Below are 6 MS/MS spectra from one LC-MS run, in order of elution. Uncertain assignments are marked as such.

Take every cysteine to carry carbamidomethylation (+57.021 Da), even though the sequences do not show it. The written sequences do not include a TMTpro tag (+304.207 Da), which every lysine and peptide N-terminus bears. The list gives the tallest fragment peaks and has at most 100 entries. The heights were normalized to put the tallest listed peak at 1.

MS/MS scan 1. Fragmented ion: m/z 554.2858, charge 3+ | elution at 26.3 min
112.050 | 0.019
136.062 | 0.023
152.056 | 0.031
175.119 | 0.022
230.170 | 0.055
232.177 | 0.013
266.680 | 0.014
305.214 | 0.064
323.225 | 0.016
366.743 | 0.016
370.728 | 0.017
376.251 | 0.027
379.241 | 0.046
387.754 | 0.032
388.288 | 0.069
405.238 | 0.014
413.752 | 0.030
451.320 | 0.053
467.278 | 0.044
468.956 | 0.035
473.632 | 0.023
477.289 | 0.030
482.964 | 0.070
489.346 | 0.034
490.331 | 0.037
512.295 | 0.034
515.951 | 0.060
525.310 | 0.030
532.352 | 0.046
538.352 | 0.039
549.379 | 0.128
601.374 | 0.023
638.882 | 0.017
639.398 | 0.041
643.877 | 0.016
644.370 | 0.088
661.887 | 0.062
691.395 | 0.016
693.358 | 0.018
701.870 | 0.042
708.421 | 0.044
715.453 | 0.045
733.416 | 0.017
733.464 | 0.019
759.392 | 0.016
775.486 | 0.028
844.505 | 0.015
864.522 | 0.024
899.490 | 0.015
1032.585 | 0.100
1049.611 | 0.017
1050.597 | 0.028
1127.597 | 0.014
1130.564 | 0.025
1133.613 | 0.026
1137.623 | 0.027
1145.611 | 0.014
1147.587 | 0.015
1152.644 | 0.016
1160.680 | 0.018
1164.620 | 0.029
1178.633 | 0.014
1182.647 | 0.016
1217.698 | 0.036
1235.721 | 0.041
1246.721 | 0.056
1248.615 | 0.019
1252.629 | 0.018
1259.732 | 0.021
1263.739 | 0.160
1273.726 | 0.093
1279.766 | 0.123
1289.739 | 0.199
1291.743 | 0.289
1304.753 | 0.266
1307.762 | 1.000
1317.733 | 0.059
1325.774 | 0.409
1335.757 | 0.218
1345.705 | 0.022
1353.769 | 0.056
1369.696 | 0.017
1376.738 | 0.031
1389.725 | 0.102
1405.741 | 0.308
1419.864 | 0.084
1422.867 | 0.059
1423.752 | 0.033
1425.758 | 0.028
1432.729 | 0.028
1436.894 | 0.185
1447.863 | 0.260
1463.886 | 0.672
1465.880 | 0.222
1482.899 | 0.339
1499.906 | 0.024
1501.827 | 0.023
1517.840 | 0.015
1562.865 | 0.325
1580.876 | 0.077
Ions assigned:
451.320: y1
538.352: y2
639.398: y3
376.251: b1
532.352: b2
266.680: b2²⁺
708.421: y4-H3PO4
864.522: y5-H3PO4
601.374: b3-H3PO4
379.241: b4-H3PO4²⁺
305.214: tag ion
Assignment: ARS(+79.97)RS(+79.97)TSK, probability 0.75 or ARS(+79.97)RST(+79.97)SK, probability 0.10
Species: Mus musculus; Observed mass: 1659.836 Da

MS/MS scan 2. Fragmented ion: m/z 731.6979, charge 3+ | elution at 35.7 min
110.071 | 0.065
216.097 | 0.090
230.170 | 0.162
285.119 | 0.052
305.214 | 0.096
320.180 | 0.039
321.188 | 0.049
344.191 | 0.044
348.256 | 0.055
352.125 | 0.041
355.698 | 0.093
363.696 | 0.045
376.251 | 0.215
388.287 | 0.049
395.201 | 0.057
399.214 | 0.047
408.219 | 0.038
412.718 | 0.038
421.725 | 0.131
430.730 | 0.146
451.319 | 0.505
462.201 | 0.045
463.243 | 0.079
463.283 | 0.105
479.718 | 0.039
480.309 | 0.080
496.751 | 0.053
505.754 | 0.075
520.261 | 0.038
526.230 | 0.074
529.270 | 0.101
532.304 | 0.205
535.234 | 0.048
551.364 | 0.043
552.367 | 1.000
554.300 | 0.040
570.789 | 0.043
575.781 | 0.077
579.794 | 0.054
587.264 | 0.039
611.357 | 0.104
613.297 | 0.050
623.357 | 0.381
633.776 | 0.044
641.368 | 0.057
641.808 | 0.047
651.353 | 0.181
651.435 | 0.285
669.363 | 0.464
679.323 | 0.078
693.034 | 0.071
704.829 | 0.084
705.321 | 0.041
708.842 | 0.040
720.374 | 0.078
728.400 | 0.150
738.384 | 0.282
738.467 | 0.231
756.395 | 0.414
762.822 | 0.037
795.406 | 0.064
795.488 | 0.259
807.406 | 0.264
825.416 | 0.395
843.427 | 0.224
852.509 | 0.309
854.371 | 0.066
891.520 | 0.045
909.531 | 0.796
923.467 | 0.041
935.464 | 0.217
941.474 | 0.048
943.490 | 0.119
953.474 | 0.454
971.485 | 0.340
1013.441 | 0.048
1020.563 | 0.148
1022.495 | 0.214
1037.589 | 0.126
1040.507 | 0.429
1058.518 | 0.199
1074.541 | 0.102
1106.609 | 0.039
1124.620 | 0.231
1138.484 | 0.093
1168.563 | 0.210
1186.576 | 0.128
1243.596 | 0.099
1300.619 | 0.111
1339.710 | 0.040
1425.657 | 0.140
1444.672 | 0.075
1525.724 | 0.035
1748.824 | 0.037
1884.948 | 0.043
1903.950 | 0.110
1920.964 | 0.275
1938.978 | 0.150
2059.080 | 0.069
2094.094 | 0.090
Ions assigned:
451.319: y1
552.367: y2
651.435: y3
738.467: y4
795.488: y5
852.509: y6
909.531: y7
1037.589: y8
1124.620: y9
1339.710: y11
376.251: b1
463.283: b2
344.191: b4²⁺
854.371: b5
535.234: b7²⁺
891.520: y7-H2O
1020.563: y8-NH3
1106.609: y9-H2O
554.300: y9-NH3²⁺
532.304: b3-H2O
669.363: b4-H2O
756.395: b5-H3PO4
843.427: b6-H3PO4
462.201: b6-H2O²⁺
971.485: b7-H3PO4
526.230: b7-H2O²⁺
1058.518: b8-H3PO4
1138.484: b8-H2O
1186.576: b9-H3PO4
633.776: b9-H2O²⁺
1243.596: b10-H3PO4
1300.619: b11-H3PO4
679.323: b12-H3PO4²⁺
1444.672: b13-H3PO4
762.822: b13-H2O²⁺
348.256: a1
216.097: SQ internal
110.071: Imm-H
305.214: tag ion
Assignment: ASSHS(+79.97)SQSQGGGSVTK, probability 0.50 or ASS(+79.97)HSSQSQGGGSVTK, probability 0.45
Species: Mus musculus; Observed mass: 2192.072 Da

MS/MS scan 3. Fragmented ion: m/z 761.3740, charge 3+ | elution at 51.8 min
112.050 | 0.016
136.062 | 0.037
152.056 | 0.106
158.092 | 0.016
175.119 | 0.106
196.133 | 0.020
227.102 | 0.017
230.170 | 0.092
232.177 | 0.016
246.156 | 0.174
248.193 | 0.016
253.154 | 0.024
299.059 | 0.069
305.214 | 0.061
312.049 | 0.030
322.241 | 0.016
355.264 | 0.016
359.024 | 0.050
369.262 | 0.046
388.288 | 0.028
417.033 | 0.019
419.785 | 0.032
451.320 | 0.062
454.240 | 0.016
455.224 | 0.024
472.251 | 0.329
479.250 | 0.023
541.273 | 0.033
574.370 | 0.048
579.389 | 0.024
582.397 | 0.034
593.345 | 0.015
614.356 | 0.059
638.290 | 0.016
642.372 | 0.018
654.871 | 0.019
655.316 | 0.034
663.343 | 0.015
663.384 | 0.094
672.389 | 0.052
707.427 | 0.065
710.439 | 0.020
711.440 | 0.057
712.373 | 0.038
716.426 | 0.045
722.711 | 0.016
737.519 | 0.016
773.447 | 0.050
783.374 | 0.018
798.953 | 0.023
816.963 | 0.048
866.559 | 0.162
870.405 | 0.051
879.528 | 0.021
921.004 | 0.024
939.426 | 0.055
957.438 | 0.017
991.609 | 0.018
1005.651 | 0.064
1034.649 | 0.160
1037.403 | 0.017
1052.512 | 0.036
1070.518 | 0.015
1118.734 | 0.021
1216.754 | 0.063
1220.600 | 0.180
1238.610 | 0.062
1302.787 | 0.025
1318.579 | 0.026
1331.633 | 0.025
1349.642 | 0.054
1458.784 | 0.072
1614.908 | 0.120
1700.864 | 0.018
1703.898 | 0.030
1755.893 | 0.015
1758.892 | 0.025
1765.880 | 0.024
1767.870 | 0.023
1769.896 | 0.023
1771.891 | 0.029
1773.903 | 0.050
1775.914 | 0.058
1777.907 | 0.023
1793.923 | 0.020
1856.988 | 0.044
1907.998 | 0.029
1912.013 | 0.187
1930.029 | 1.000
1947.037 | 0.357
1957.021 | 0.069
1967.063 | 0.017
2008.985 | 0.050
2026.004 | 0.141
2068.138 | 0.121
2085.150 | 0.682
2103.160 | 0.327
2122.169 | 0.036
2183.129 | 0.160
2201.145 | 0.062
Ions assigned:
175.119: y1
246.156: y2
472.251: y4
737.519: b1
369.262: b1²⁺
866.559: b2
1034.649: b4
574.370: b5²⁺
158.092: y1-NH3
454.240: y4-H2O
455.224: y4-NH3
541.273: y5-H3PO4
655.316: y6-H3PO4
783.374: y7-H3PO4
870.405: y8-H3PO4
1037.403: y9-H3PO4
1318.579: y12-H3PO4
1216.754: b6-H3PO4
716.426: b8-H3PO4²⁺
773.447: b9-H3PO4²⁺
305.214: tag ion
Assignment: KEPAIS(+79.97)SQNS(+79.97)PEAR, probability 0.98
Modifications: phosphorylation on S6 and phosphorylation on S10; Elemental formula: C78[13C]14H156N22[15N]4O36P2; Explained intensity: 21%; Species: Mus musculus; Observed mass: 2281.100 Da

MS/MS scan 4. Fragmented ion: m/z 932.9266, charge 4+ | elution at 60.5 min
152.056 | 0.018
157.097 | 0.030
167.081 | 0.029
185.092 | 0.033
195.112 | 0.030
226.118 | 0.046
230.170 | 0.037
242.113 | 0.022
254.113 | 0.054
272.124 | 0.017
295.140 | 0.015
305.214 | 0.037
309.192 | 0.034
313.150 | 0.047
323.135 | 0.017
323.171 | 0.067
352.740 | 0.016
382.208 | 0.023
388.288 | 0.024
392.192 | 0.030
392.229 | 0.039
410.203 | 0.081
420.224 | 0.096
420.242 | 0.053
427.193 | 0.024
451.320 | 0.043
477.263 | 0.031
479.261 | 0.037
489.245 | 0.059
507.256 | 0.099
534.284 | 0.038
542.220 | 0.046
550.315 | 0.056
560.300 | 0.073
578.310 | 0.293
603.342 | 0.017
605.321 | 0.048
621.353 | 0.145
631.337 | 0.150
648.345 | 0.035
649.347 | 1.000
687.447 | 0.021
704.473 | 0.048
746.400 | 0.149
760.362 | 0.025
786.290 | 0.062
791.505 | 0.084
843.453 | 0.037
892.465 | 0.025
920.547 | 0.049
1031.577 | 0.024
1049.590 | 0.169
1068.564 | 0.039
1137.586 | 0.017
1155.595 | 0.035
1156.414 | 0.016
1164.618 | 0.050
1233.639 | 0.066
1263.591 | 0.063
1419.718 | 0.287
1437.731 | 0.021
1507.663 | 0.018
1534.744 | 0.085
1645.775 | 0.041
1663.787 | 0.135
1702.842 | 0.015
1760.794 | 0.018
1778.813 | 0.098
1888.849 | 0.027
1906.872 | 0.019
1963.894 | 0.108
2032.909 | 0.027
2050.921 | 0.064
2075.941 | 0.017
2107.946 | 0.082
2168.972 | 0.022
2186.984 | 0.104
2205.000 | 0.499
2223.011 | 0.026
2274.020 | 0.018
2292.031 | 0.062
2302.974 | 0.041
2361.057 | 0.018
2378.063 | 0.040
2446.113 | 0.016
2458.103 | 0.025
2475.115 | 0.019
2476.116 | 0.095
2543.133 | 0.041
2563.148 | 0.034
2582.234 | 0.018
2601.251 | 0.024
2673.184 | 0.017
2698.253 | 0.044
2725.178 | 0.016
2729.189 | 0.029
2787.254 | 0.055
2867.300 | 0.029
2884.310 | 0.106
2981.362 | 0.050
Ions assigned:
451.320: y1
704.473: y3
352.740: y3²⁺
791.505: y4
920.547: y5
1049.590: y6
1164.618: y7
2302.974: y17
420.242: b1
477.263: b2
578.310: b3
649.347: b4
746.400: b5
843.453: b6
1068.564: b8
1155.595: b9
687.447: y3-NH3
1031.577: y6-H2O
1233.639: y8-H3PO4
1419.718: y9-H3PO4
1534.744: y10-H3PO4
1663.787: y11-H3PO4
1778.813: y12-H3PO4
1906.872: y13-H3PO4
1963.894: y14-H3PO4
2050.921: y15-H3PO4
2107.946: y16-H3PO4
2205.000: y17-H3PO4
2292.031: y18-H3PO4
2476.116: y20-H3PO4
2563.148: y21-H3PO4
560.300: b3-H2O
631.337: b4-H2O
1137.586: b9-H2O
550.315: a3
621.353: a4
157.097: SP-CO internal
167.081: SP-H2O internal
185.092: SP internal
195.112: PP internal
226.118: PQ internal
242.113: SPG internal
254.113: SPS-H2O internal
272.124: SPS internal
295.140: PQS-H2O internal
313.150: PQS internal
323.171: PPQ internal
410.203: PPQS internal
420.224: PPPQ internal
427.193: PGSGQ internal
507.256: PPPQS internal
542.220: PGSGQD internal
305.214: tag ion
Assignment: DGTAPPPQSPSSPGSGQDEDWS(+79.97)DEESPRK, probability 0.99
Modifications: phosphorylation on S22; Elemental formula: C141[13C]14H237N38[15N]4O62P; Explained intensity: 76%; Species: Mus musculus; Observed mass: 3727.677 Da

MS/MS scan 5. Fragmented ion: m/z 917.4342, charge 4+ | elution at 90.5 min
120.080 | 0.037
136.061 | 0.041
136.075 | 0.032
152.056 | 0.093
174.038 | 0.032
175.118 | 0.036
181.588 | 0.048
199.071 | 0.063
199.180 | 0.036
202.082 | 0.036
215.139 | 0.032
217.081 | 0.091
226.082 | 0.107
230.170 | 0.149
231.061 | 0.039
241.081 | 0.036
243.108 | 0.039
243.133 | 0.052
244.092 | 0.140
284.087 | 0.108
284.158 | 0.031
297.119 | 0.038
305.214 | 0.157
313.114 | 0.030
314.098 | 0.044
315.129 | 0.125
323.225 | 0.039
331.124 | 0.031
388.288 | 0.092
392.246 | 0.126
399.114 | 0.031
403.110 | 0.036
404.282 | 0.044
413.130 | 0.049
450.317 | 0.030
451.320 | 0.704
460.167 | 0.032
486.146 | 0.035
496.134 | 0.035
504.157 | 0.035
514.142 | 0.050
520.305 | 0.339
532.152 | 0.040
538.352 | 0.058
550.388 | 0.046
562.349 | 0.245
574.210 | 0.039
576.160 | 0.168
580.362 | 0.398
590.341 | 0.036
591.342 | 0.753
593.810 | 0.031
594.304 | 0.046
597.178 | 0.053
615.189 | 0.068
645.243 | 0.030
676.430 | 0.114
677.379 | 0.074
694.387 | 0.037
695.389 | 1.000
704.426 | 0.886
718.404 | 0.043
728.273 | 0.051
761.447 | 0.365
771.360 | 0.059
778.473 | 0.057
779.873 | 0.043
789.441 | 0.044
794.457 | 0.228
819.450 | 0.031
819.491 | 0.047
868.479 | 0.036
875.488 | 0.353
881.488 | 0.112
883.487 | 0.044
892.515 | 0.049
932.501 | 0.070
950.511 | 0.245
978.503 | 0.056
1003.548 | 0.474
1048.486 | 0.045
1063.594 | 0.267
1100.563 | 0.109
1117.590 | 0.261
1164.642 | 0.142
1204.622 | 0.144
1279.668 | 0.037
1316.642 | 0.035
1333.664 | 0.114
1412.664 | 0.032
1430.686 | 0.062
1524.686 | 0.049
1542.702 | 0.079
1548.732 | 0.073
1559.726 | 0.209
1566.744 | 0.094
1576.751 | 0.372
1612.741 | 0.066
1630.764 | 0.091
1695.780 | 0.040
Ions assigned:
451.320: y1
580.362: y2
695.389: y3
794.457: y4
881.488: y5
1048.486: y6
392.246: b1
520.305: b2
591.342: b3
704.426: b4
761.447: b5
875.488: b6
1003.548: b7
1117.590: b8
1204.622: b9
1333.664: b10
1576.751: b12
562.349: y2-H2O
677.379: y3-H2O
950.511: y6-H3PO4
1063.594: y7-H3PO4
1164.642: y8-H3PO4
1279.668: y9-H3PO4
1566.744: y12-H3PO4
1695.780: y13-H3PO4
1100.563: b8-NH3
1316.642: b10-NH3
1430.686: b11-NH3
1559.726: b12-NH3
1630.764: b13-NH3
676.430: a4
199.071: SE-H2O internal
202.082: NS internal
215.139: TL internal
217.081: SE internal
226.082: EN-H2O internal
231.061: DD internal
243.108: NQ internal
243.133: LE internal
244.092: EN internal
297.119: NEA-H2O internal
313.114: NSE-H2O internal
315.129: NEA internal
331.124: NSE internal
403.110: GDDD internal
460.167: SENE internal
305.214: tag ion
Assignment: SQALGNQNSENEALLEGDDDTLS(+79.97)SVDEK, probability 0.98
Modifications: phosphorylation on S23; Elemental formula: C135[13C]14H243N36[15N]4O64P; Explained intensity: 78%; Species: Mus musculus; Observed mass: 3665.708 Da

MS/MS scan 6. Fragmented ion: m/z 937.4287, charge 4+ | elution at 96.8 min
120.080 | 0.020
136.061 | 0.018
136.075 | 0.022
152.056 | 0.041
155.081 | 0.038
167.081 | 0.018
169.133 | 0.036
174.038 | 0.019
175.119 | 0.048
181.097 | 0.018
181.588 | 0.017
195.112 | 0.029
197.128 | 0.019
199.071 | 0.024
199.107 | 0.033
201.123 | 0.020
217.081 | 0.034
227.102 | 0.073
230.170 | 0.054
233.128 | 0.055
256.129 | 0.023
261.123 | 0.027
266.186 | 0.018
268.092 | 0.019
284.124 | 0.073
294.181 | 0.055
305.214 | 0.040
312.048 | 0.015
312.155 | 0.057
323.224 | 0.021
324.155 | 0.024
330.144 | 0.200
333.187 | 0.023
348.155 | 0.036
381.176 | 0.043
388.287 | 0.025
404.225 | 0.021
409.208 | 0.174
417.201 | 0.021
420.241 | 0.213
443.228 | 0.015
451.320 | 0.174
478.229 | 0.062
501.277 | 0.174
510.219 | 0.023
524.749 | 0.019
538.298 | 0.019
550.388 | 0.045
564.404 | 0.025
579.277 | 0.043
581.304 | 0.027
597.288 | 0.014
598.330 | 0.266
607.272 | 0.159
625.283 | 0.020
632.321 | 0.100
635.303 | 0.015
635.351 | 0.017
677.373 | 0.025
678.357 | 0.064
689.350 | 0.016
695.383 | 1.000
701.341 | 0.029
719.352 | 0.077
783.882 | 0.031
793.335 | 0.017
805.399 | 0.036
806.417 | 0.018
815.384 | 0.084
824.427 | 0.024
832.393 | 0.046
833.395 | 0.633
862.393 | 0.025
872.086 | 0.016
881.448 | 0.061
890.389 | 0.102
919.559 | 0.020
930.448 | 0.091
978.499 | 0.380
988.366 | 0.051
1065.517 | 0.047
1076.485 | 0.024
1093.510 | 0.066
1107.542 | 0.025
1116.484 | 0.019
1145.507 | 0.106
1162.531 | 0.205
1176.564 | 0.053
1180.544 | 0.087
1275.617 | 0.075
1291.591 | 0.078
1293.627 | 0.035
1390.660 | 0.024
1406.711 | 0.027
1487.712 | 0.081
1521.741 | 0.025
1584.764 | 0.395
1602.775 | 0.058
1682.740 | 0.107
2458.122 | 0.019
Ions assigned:
175.119: y1
333.187: y3
404.225: y4
501.277: y5
598.330: y6
695.383: y7
824.427: y8
881.448: y9
978.499: y10
1107.542: y11
1682.740: y16
420.241: b1
632.321: b3
719.352: b4
833.395: b5
930.448: b6
1093.510: b7
1180.544: b8
1293.627: b9
1406.711: b10
1521.741: b11
581.304: y6-NH3
677.373: y7-H2O
678.357: y7-NH3
806.417: y8-H2O
1176.564: y12-H3PO4
1291.591: y13-H3PO4
1390.660: y14-H3PO4
1487.712: y15-H3PO4
1584.764: y16-H3PO4
701.341: b4-H2O
815.384: b5-H2O
1076.485: b7-NH3
1162.531: b8-H2O
1275.617: b9-H2O
805.399: a5
1065.517: a7
155.081: PG internal
169.133: PV-CO internal
195.112: PP internal
197.128: PV internal
199.071: DT-H2O internal
199.107: EP-CO internal
201.123: SL internal
217.081: DT internal
227.102: EP internal
233.128: PY-CO internal
256.129: PAS internal
261.123: PY internal
284.124: EPG internal
294.181: PPV internal
312.155: PVD internal
324.155: PEP internal
330.144: PYS-H2O internal
348.155: PYS internal
381.176: PGEP internal
409.208: PPVD internal
478.229: PGEPP internal
635.303: PEPPVD internal
689.350: PYSLLD internal
136.075: Imm-Y
305.214: tag ion
Assignment: DPDSNPYSLLDTSEPEPPVDS(+79.97)EPGEPPPASAR, probability 0.99
Modifications: phosphorylation on S21; Elemental formula: C152[13C]7H242N37[15N]2O63P; Explained intensity: 81%; Species: Mus musculus; Observed mass: 3745.686 Da

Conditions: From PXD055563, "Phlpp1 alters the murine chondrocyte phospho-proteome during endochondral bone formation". The sample under study is from Mus musculus. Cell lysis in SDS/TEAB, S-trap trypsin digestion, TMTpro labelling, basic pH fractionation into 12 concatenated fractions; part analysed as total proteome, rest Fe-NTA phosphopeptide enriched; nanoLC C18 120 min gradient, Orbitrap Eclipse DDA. The sample: material: chondrocytes; extract: phosphopeptide enriched (Fe-NTA); fraction: 07. Digestion protease: trypsin.